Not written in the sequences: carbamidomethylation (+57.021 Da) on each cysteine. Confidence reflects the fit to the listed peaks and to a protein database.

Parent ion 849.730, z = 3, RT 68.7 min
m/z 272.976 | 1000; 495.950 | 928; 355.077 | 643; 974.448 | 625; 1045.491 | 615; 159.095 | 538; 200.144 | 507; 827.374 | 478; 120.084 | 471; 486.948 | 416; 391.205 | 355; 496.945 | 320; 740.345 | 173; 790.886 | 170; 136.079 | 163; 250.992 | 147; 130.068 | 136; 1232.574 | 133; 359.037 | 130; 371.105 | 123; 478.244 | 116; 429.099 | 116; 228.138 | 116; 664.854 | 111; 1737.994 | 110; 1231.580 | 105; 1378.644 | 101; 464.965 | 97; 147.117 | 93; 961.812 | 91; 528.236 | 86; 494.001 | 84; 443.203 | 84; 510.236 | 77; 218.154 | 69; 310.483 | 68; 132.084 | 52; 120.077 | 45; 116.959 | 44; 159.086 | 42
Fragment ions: 218.15 [y2]; 827.37 [y7]; 974.45 [y8]; 120.08 [immonium F]; 159.10 [immonium W]
Match: HKTLSETDEKFWAFSFDEMAK
ID confidence: 0.60
Measured neutral mass: 2546.168 Da

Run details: Source organism: Homo sapiens. Digestion was done with trypsin. Ions fragmented via HCD.